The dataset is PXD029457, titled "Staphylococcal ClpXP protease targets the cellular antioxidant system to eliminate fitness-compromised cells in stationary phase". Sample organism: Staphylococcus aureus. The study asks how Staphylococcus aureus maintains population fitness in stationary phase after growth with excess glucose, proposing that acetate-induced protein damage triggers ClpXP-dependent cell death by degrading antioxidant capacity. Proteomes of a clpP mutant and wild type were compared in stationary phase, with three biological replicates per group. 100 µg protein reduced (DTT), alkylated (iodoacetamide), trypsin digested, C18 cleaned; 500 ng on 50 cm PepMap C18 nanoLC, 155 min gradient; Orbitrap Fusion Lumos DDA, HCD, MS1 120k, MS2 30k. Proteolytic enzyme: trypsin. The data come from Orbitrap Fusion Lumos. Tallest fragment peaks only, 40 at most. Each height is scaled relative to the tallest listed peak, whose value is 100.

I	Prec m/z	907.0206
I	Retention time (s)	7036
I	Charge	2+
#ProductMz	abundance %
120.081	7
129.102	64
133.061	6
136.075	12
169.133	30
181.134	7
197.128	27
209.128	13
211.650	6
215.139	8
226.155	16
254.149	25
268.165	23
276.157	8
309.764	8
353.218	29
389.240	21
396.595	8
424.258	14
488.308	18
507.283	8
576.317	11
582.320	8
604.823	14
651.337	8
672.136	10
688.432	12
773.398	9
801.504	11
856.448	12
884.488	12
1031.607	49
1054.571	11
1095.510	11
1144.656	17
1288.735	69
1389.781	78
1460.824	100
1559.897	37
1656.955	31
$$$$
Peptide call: (cam)-VPVATGSLTELTVVLEK
Conf.: likely
Peak assignments: 129.102 a1, 169.133 PV-CO internal, 197.128 PV internal, 215.139 LT internal, 226.155 a2, 254.149 b2, 268.165 PVA internal, 276.157 y2, 353.218 b3, 389.240 y3, 424.258 b4, 488.308 y4, 507.283 b5-H2O, 582.320 b6, 651.337 b7-H2O, 688.432 y6, 801.504 y7, 1031.607 y9, 1288.735 y12, 1389.781 y13, 1460.824 y14, 1559.897 y15, 1656.955 y16